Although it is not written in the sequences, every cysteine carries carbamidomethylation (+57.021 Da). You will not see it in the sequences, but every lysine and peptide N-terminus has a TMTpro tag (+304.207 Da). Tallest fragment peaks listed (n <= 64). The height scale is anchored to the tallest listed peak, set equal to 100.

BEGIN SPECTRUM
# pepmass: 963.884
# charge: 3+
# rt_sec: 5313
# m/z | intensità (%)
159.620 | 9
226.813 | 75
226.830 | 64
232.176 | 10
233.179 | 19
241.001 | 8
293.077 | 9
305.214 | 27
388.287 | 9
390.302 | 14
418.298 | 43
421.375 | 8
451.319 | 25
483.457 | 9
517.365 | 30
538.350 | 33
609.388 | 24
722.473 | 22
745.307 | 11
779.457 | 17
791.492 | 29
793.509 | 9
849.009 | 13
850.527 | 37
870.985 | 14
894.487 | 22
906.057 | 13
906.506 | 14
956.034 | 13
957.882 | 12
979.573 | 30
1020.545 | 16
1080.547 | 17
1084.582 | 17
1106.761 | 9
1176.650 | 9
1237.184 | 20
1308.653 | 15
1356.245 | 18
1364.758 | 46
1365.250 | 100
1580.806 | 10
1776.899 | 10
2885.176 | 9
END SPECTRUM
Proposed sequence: IVFDDADLDKAVEGALASK
Estimated confidence: 0.99
Alternative assignments: -
PTMs: only the fixed ones | Chemical formula: C111[13C]21H216N24[15N]6O40 | Bonds covered: 16 of 18
Fragment annotation: whole tag at 305.214, a1 at 390.302, b1 at 418.298, y1 at 451.319, b2 at 517.365, y2 at 538.350, y3 at 609.388, y4 at 722.473, b4 at 779.457, y10++ at 791.492, y5 at 793.509, y11++ at 849.009, y6 at 850.527, b10++ at 870.985, b5 at 894.487, b11++ at 906.506, b12++ at 956.034, precursor-H2O+++ at 957.882, y7 at 979.573, b13++ at 1020.545, b7 at 1080.547, b15++ at 1084.582, b17++ at 1176.650, b9 at 1308.653

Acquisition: The proteins had been digested by trypsin. Instrument: Orbitrap Fusion Lumos.